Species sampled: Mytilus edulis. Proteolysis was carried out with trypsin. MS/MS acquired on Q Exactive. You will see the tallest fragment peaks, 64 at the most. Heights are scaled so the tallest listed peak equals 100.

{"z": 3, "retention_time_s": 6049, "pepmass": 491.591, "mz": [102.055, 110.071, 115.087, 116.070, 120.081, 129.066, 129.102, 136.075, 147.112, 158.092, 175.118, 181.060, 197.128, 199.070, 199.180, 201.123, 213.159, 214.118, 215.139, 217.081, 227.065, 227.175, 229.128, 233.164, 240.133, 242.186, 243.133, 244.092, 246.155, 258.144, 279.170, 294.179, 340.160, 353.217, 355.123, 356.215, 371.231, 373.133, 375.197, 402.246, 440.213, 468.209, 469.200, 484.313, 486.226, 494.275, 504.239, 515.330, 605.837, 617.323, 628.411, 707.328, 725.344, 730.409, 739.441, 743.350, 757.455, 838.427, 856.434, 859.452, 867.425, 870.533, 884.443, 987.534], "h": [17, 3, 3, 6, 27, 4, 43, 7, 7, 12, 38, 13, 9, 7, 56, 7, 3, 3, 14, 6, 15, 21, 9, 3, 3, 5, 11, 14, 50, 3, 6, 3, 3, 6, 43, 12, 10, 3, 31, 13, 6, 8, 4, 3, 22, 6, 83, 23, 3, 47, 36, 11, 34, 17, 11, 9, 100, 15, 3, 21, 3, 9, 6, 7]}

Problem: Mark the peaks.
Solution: y1 at 175.118 | y2 at 246.155 | y3 at 375.197 | y4 at 504.239 | y5 at 617.323 | y6 at 730.409 | y7 at 859.452 | y8 at 987.534 | y8++ at 494.275 | b3 at 373.133 | b6 at 743.350 | b7 at 856.434 | y1-NH3 at 158.092 | y2-NH3 at 229.128 | y4-H2O at 486.226 | y10-H2O++ at 605.837 | b2-H2O at 227.065 | b3-H2O at 355.123 | b4-H2O at 468.209 | b6-H2O at 725.344 | b7-H2O at 838.427 | a1 at 102.055 | a2 at 217.081 | internal-LL-CO at 199.180 | internal-EL-CO at 215.139 | internal-LL at 227.175 | internal-KE-H2O at 240.133 | internal-LK at 242.186 | internal-EL at 243.133 | internal-DQ at 244.092 | internal-KE at 258.144 | internal-ELL at 356.215 | internal-LKEL at 484.313

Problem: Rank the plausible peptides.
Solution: EDQLKELLEEAR, probability 99%

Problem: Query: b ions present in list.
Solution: b3, b6 and b7.

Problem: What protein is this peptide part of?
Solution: ATPeV1E (MEDL_6893, A0A8S3Q8I9), residues 88 to 99.

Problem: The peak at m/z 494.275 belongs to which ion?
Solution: m/z 494.275 is assigned as y8++, that is, the last 8 residues (KELLEEAR), charge 2+.